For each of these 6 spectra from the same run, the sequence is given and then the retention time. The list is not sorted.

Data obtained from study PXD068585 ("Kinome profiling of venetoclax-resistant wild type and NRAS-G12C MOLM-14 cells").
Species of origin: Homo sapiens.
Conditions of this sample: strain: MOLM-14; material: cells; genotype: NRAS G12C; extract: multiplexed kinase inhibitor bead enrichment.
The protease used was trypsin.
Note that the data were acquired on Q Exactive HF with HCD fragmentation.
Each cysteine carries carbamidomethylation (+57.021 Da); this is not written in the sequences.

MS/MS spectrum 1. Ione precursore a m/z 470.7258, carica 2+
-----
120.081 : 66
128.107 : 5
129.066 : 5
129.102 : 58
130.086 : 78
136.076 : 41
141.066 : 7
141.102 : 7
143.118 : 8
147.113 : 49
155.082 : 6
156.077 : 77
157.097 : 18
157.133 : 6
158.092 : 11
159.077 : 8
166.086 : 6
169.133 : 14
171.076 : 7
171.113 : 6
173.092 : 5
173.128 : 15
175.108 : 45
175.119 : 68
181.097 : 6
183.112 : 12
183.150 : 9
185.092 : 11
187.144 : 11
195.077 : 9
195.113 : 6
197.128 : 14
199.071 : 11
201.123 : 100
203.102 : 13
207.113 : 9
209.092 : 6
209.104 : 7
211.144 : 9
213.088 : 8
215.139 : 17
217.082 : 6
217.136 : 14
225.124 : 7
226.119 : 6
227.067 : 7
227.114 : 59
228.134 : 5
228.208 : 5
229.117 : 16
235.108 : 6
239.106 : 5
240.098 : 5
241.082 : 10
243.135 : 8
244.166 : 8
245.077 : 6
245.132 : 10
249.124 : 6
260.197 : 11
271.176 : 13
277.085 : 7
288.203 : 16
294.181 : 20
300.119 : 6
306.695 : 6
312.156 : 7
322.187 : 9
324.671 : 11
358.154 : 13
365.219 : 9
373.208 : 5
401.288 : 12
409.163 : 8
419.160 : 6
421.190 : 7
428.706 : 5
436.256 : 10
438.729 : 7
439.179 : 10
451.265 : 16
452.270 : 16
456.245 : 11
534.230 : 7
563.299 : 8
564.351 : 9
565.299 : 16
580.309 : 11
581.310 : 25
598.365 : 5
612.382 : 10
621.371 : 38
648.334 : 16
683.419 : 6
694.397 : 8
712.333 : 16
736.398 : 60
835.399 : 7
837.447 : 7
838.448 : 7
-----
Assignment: DLM(ox)EAAFK (prob. 99%)
Assigned peaks: 120.08 = imm(F) | 129.10 = y1-H2O+ | 130.09 = y1-NH3+ | 147.11 = y1+ | 201.12 = a2+ | 229.12 = b2+ | 294.18 = y2+ | 312.16 = b3-CH4SO+ | 365.22 = y3+ | 419.16 = internal-M(ox)EAA | 436.26 = y4+ | 438.73 = precursor-CH4SO++ | 565.30 = y5+ | 648.33 = y6-CH4SO+ | 712.33 = y6+
Probably mixed in: TTDGYLLR, charge 2, m/z 469.75; its peaks: 175.12 = y1+ | 203.10 = b2+ | 288.20 = y2+ | 401.29 = y3+ | 564.35 = y4+ | 621.37 = y5+ | 736.40 = y6+ | 837.45 = y7+
RT (min): 57.1

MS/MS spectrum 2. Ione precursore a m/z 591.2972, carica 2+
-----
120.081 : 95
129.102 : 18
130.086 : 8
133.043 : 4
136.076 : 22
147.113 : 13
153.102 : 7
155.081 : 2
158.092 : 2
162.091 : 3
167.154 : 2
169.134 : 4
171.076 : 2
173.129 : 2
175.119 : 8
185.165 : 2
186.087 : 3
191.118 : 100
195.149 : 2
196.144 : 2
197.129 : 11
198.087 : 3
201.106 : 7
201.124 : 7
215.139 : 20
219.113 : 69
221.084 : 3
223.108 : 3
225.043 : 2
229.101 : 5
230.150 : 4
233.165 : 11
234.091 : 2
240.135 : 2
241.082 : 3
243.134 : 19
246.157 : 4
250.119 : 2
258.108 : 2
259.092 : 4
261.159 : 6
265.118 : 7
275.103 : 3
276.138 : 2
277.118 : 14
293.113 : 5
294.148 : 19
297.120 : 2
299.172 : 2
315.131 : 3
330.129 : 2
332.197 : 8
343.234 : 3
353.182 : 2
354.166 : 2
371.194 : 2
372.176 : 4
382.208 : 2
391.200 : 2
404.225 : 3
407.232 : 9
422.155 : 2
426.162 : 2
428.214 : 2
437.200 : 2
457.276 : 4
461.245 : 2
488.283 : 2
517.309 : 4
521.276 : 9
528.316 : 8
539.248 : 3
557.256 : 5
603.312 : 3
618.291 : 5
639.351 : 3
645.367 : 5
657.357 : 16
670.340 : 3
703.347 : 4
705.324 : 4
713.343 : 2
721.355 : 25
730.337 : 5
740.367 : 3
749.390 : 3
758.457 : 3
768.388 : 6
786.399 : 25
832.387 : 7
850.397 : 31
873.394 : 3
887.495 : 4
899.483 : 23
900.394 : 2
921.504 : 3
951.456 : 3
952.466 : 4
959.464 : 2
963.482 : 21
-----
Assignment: AFLEEAQVM(ox)K (prob. 99%)
Assigned peaks: 120.08 = imm(F) | 129.10 = y1-H2O+ | 130.09 = y1-NH3+ | 147.11 = y1+ | 191.12 = a2+ | 215.14 = internal-LE-CO | 219.11 = b2+ | 230.15 = y2-CH4SO+ | 233.17 = internal-FL-CO | 241.08 = internal-EE-H2O | 243.13 = internal-LE | 259.09 = internal-EE | 261.16 = internal-FL | 276.14 = y2-H2O+ | 277.12 = y2-NH3+ | 294.15 = y2+ | 299.17 = internal-AQV | 330.13 = internal-EEA | 332.20 = b3+ | 354.17 = internal-LEE-H2O | 372.18 = internal-LEE | 428.21 = internal-EAQV | 457.28 = y4-CH4SO+ | 461.25 = b4+ | 521.28 = y4+ | 528.32 = y5-CH4SO+ | 657.36 = y6-CH4SO+ | 703.35 = y6-H2O+ | 721.36 = y6+ | 786.40 = y7-CH4SO+ | 832.39 = y7-H2O+ | 850.40 = y7+ | 899.48 = y8-CH4SO+ | 963.48 = y8+
Probably mixed in: YEELQITAGR, charge 2, m/z 590.30; its peaks: 175.12 = y1+ | 293.11 = b2+ | 404.23 = y4+ | 422.16 = b3+ | 517.31 = y5+ | 645.37 = y6+ | 758.46 = y7+ | 887.50 = y8+
RT (min): 73.8

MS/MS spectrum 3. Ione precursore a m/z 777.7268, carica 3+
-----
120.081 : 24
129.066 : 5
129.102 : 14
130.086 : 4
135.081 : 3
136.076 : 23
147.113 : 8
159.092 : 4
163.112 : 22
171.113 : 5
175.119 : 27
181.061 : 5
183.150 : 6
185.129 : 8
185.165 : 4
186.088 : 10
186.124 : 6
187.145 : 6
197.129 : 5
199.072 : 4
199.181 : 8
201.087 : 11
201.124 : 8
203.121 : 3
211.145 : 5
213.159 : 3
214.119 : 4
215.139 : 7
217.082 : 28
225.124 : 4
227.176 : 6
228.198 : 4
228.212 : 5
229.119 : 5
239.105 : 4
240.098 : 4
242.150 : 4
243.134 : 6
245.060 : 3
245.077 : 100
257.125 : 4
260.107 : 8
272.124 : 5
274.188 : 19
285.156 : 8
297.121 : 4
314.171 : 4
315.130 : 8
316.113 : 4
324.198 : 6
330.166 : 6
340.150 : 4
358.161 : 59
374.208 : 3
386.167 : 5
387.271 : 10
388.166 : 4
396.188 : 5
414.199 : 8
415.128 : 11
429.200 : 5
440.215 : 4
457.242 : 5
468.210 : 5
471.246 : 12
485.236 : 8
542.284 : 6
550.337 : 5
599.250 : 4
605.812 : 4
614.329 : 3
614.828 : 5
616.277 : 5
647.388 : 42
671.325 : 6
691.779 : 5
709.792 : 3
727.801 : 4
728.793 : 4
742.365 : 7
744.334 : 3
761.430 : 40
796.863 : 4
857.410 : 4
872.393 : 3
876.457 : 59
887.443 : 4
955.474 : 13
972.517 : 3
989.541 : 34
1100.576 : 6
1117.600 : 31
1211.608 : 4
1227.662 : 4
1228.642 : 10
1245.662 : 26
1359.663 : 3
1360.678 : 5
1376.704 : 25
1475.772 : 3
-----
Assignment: DELLAEANVMQQLDNPYIVR (prob. 99%)
Assigned peaks: 136.08 = imm(Y) | 175.12 = y1+ | 185.13 = internal-LA | 185.17 = internal-IV-CO | 186.09 = internal-AN | 186.12 = internal-NV-CO | 199.18 = internal-LL-CO | 201.09 = internal-AE | 201.12 = internal-LD-CO | 213.16 = internal-IV | 214.12 = internal-NV | 215.14 = internal-EL-CO | 217.08 = a2+ | 225.12 = internal-EL-H2O | 227.18 = internal-LL | 229.12 = internal-LD | 242.15 = internal-QL | 243.13 = internal-EL | 245.08 = b2+ | 257.13 = internal-QQ | 260.11 = internal-MQ | 272.12 = internal-AEA | 274.19 = y2+ | 285.16 = internal-ANV | 297.12 = internal-EAN-H2O | 314.17 = internal-LAE | 315.13 = internal-EAN | 324.20 = y5++ | 330.17 = a3+ | 340.15 = b3-H2O+ | 358.16 = b3+ | 374.21 = internal-PYI | 386.17 = internal-AEAN | 387.27 = y3+ | 388.17 = internal-MQQ | 414.20 = internal-EANV | 440.22 = internal-LDNP | 471.25 = b4+ | 485.24 = internal-QQLD | 542.28 = b5+ | 550.34 = y4+ | 614.33 = y10-H2O++ | 647.39 = y5+ | 671.33 = b6+ | 742.37 = b7+ | 761.43 = y6+ | 876.46 = y7+ | 955.47 = b9+ | 972.52 = y8-NH3+ | 989.54 = y8+ | 1100.58 = y9-NH3+ | 1117.60 = y9+ | 1227.66 = y10-H2O+ | 1228.64 = y10-NH3+ | 1245.66 = y10+ | 1359.66 = y11-NH3+ | 1360.68 = y11-NH3+ isotope | 1376.70 = y11+ | 1475.77 = y12+
RT (min): 124.7

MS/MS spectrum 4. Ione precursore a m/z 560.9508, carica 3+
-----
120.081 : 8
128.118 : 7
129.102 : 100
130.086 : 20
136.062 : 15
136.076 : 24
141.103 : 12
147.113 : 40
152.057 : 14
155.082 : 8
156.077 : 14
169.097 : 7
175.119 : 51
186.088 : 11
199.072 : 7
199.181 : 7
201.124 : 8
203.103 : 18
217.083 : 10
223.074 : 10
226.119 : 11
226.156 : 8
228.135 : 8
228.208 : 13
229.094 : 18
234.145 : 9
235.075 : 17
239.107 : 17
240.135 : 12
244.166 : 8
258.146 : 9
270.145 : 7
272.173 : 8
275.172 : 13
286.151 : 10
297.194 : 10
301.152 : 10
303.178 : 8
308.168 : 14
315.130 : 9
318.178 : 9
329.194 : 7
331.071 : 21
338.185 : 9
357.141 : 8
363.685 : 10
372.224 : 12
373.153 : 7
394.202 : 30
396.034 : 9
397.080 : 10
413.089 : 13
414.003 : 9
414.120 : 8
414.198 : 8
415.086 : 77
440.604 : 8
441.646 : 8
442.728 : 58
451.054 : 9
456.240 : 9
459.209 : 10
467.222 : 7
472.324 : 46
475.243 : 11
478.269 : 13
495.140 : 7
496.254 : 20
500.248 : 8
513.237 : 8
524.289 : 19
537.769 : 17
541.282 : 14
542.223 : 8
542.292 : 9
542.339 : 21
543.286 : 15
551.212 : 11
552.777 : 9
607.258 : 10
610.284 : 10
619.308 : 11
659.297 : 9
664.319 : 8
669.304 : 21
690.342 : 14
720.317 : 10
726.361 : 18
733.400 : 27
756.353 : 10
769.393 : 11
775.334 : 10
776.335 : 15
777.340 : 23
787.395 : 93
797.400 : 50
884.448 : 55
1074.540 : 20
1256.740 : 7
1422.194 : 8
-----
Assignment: KPPAM(ox)GQAPPATNEQK (prob. 99%)
Assigned peaks: 129.10 = y1-H2O+ | 130.09 = y1-NH3+ | 147.11 = y1+ | 226.16 = b2+ | 258.15 = y2-NH3+ | 270.15 = internal-PAT | 275.17 = y2+ | 301.15 = y5-H2O++ | 363.69 = b7++ | 373.15 = internal-PAM(ox)G | 394.20 = y7++ | 442.73 = y8++ | 496.25 = b10++ | 500.25 = y4-H2O+ | 541.28 = b5+ | 610.28 = internal-PPATNE | 619.31 = y5+ | 690.34 = y6+ | 726.36 = b7+ | 733.40 = b8-CH4SO+ | 787.40 = y7+ | 797.40 = b8+ | 884.45 = y8+
RT (min): 17.3

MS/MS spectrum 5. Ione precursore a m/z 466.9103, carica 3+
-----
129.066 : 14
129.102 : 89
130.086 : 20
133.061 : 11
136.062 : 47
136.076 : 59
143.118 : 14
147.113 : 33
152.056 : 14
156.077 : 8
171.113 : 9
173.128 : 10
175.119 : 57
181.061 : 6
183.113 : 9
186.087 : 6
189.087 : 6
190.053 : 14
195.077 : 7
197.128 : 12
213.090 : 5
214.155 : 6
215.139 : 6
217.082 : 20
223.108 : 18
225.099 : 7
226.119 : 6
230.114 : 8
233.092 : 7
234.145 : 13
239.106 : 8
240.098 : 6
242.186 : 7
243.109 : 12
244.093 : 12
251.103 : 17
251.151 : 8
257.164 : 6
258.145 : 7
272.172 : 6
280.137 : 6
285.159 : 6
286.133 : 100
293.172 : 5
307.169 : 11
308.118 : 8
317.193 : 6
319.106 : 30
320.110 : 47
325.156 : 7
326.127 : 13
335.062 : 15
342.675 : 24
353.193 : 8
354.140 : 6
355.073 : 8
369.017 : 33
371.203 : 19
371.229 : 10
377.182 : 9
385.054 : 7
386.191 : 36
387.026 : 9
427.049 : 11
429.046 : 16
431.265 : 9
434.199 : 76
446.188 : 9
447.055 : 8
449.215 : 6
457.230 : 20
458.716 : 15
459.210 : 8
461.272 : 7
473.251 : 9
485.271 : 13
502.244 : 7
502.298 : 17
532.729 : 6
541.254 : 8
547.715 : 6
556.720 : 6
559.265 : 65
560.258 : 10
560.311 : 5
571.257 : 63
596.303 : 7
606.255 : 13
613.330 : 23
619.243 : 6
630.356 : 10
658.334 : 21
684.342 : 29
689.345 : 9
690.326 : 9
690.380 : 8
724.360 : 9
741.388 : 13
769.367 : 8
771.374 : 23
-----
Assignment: KLEGGQQVGMHSK (prob. 99%)
Assigned peaks: 129.10 = y1-H2O+ | 130.09 = y1-NH3+ | 147.11 = y1+ | 234.15 = y2+ | 242.19 = b2+ | 280.14 = y5++ | 307.17 = b6++ | 353.19 = y3-H2O+ | 371.20 = y3+ | 371.23 = b3+ | 449.22 = y8-NH3++ | 485.27 = b5+ | 502.24 = y4+ | 541.25 = y5-H2O+ | 559.27 = y5+ | 596.30 = b6-NH3+ | 613.33 = b6+ | 658.33 = y6+ | 724.36 = b7-NH3+ | 741.39 = b7+ | 769.37 = y7-NH3+
RT (min): 15.8

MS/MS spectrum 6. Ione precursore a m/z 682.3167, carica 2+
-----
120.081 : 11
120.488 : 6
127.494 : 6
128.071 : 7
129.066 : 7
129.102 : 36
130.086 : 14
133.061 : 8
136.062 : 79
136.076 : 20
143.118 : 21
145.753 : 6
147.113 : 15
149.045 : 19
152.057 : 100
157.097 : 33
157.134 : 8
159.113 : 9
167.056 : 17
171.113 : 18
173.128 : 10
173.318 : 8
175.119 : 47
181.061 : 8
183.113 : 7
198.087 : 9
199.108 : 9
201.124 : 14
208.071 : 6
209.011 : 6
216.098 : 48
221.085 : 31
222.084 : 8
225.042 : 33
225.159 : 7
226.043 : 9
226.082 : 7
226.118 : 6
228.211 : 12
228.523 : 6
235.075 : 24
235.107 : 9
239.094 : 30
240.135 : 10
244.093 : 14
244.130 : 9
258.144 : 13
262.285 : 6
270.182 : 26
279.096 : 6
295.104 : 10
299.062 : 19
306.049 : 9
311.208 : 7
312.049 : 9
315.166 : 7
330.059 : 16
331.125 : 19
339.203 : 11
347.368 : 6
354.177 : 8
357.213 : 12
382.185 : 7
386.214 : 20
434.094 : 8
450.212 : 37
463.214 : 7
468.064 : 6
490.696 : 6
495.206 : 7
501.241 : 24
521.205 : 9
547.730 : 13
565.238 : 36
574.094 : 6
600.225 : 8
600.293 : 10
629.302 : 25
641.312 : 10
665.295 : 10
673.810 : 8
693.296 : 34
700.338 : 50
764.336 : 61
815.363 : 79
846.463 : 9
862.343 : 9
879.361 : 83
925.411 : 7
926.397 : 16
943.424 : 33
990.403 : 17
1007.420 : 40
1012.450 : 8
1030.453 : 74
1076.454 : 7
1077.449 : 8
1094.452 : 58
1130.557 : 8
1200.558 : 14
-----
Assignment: VGLSQDAQDQM(ox)R (prob. 99%)
Assigned peaks: 129.10 = a2+ | 157.10 = b2+ | 175.12 = y1+ | 240.14 = internal-GLS-H2O | 258.14 = internal-GLS | 270.18 = b3+ | 331.13 = internal-SQD | 339.20 = b4-H2O+ | 357.21 = b4+ | 386.21 = y3-CH4SO+ | 450.21 = y3+ | 495.21 = y8-H2O++ | 501.24 = y4-CH4SO+ | 547.73 = y9++ | 565.24 = y4+ | 600.29 = b6+ | 629.30 = y5-CH4SO+ | 673.81 = precursor-NH3++ | 693.30 = y5+ | 700.34 = y6-CH4SO+ | 764.34 = y6+ | 815.36 = y7-CH4SO+ | 862.34 = y7-NH3+ | 879.36 = y7+ | 943.42 = y8-CH4SO+ | 990.40 = y8-NH3+ | 1007.42 = y8+ | 1030.45 = y9-CH4SO+ | 1094.45 = y9+ | 1200.56 = y11-CH4SO+
RT (min): 34.5